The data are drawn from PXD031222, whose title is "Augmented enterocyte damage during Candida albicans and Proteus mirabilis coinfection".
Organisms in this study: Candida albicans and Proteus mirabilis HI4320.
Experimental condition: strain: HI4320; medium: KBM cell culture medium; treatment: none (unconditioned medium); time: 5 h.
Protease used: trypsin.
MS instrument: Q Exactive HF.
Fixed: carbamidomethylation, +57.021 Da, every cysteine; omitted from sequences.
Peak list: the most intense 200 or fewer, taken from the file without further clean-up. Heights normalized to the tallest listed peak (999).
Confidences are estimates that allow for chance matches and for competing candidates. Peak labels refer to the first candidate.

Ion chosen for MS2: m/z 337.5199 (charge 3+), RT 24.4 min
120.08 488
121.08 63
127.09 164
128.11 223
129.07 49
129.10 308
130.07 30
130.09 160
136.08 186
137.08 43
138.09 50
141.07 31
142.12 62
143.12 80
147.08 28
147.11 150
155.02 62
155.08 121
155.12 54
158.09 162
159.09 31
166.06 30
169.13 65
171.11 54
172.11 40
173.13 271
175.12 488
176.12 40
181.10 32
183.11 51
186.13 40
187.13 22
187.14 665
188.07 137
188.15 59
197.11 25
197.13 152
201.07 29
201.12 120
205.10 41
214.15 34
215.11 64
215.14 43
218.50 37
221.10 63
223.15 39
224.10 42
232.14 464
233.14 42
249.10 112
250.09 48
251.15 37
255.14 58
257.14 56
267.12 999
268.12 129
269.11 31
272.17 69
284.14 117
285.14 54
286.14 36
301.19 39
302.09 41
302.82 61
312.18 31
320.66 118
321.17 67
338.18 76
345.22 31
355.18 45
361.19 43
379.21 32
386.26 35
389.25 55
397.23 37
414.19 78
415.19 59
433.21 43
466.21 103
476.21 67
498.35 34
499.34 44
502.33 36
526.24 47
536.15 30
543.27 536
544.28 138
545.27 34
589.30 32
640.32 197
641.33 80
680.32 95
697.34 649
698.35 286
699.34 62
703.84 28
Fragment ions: 120.08 F immonium; 121.08 F immonium 13C; 129.10 b2^2; 130.09 y1-NH3; 147.11 y1; 186.13 b3^2; 285.14 y4^2; 320.66 y5^2; 321.17 y5^2 13C; 433.21 y7-NH3^2; 640.32 y5; 641.33 y5 13C
Call: KKNAQFM(+15.99)K, good, 90%
Modifications: oxidation on M7; Molecular formula: C44H75N13O12S; Precursor error: -0.0 ppm; Bond coverage: 4 of 7; Source protein: Phospholipase (PLD1, A0A1D8PF62); Residues: 431-438; Organism: Candida albicans; Precursor neutral mass: 1009.538 Da; Residues whose order the peaks leave open: Q5-M7